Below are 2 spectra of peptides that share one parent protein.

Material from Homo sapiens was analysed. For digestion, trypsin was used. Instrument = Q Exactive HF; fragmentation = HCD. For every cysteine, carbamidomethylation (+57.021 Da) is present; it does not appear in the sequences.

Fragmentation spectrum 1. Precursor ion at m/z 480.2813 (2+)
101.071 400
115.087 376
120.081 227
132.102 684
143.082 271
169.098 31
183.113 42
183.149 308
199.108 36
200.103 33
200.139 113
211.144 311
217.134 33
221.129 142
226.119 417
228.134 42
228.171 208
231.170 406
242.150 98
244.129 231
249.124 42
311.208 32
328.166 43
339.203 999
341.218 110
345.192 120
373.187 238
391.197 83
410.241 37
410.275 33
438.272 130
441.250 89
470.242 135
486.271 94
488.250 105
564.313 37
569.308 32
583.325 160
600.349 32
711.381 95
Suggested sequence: AATFPLQVL (99%)
Fragment annotation:
imm. Q: 101.071
a2: 115.087
imm. F: 120.081
y1: 132.102
b2: 143.082
int PL-CO: 183.149
int QV-CO: 200.139
int PL: 211.144
int TF-CO: 221.129
b3-H2O: 226.119
int QV: 228.134
y2: 231.170
int LQ: 242.150
b3: 244.129
int TF: 249.124
int PLQ: 339.203
y3-H2O: 341.218
b4-H2O: 373.187
b4: 391.197
int PLQV: 438.272
b5-H2O: 470.242
int FPLQ: 486.271
b5: 488.250
b6-H2O: 583.325
b7-H2O: 711.381

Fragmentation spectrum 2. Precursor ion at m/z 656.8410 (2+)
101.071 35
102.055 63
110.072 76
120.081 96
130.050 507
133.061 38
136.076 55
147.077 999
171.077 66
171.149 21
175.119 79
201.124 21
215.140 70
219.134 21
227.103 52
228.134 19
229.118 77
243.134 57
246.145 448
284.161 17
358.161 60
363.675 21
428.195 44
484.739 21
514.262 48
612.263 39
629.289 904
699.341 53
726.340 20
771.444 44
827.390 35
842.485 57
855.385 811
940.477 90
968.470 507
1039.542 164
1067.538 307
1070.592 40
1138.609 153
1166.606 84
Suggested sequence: RDIEDPEIVVQ (99%)
Fragment annotation:
imm. Q: 101.071
imm. E: 102.055
y1-NH3: 130.050
y1: 147.077
int IE-CO: 215.140
int PE: 227.103
y2-H2O: 228.134
y2-NH3: 229.118
int IE: 243.134
y2: 246.145
int DIE: 358.161
b6++: 363.675
b7++: 428.195
b8++: 484.739
b4: 514.262
b5-NH3: 612.263
b5: 629.289
b6: 726.340
a7: 827.390
b7: 855.385
a8: 940.477
b8: 968.470
a9: 1039.542
b9: 1067.538
a10: 1138.609
b10: 1166.606

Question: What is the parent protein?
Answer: Pyridoxal kinase (PDXK, O00764).

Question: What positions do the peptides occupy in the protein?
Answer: AATFPLQVL (23-31), RDIEDPEIVVQ (298-308).

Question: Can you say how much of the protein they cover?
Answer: 6% coverage, from 20 of 312 residues.